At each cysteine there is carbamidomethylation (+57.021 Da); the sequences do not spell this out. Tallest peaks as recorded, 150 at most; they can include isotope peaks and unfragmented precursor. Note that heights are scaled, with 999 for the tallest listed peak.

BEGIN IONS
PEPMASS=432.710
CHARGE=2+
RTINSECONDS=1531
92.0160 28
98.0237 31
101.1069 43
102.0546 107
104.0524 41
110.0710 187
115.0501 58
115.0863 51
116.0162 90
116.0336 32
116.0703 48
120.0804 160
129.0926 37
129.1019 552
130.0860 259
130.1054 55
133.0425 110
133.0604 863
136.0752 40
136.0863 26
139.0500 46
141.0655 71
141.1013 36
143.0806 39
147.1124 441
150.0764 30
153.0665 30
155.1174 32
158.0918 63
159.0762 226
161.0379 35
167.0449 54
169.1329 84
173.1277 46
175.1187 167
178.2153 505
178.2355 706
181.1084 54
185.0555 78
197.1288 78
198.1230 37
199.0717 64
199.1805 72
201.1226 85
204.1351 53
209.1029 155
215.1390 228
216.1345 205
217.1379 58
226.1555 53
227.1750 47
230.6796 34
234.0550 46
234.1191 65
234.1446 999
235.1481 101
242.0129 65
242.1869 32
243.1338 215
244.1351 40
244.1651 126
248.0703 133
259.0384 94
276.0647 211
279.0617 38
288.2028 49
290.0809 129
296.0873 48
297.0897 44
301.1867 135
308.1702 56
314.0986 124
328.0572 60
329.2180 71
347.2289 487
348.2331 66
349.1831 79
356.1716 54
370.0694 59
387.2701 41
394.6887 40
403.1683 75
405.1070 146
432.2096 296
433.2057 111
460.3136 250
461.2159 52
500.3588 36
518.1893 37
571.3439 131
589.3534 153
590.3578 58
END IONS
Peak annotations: 101.1069: Imm-K; 102.0546: Imm-E; 129.1019: y1-18; 130.0860: y1-17; 130.1054: y1-18 M+1; 133.0425: Imm-C(cam); 147.1124: y1; 216.1345: y2-18; 217.1379: y2-18 M+1; 234.1446: y2; 235.1481: y2 M+1; 248.0703: a2; 276.0647: b2; 329.2180: y3-18; 347.2289: y3; 348.2331: y3 M+1; 405.1070: b3; 460.3136: y4; 518.1893: b4; 571.3439: y5-18; 589.3534: y5; 590.3578: y5 M+1
ID: DCEILSK
How sure: confident
Not ruled out: n/a
Molecular formula: C35H61N9O14S; Monoisotopic mass: 863.4059 Da; Share of listed intensity explained: 40%; Cleavages seen: 5 of 6; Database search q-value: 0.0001; Order not shown by the fragments: D1-C2

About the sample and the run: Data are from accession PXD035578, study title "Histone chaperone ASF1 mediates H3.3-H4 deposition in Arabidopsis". The analysed material came from Arabidopsis thaliana. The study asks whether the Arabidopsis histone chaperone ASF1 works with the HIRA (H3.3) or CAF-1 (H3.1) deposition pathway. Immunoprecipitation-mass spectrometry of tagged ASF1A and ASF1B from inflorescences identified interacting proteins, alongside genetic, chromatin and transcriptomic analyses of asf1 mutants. Sample details: strain: Col-0; method: IP-MS, 140 min gradient, Orbitrap. Protease for the digest: trypsin. Fragmented by HCD.